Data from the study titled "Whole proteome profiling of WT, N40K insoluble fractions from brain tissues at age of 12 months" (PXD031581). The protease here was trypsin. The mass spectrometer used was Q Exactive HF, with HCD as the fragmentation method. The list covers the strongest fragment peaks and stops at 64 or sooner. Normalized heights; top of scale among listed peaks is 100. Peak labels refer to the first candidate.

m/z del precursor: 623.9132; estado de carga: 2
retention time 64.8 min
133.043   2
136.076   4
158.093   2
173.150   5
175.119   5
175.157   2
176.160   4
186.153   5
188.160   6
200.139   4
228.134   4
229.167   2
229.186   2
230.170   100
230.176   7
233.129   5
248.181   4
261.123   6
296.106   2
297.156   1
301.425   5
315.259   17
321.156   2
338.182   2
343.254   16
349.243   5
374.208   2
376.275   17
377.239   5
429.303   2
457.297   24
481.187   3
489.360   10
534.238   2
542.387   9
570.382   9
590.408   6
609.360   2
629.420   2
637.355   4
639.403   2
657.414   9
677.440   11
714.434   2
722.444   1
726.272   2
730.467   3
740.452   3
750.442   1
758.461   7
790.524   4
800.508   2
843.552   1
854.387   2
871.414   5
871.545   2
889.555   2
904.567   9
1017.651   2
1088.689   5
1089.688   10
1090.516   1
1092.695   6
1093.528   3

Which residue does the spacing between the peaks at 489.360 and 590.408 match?
The peaks are 101.048 apart, matching threonine (T) with residue mass 101.048.

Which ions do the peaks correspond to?
230.170: intact tag
315.259: a1+
343.254: b1+
376.275: y1+
429.303: a2+
457.297: b2+
489.360: y2+
542.387: a3+
570.382: b3+
590.408: y3+
629.420: a4+
639.403: b4-H2O+
657.414: b4+
677.440: y4+
730.467: a5+
740.452: b5-H2O+
758.461: b5+
790.524: y5+
843.552: a6+
871.545: b6+
904.567: y6+

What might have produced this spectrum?
  [TMT6plex]-INLSTLK[TMT6plex] 99%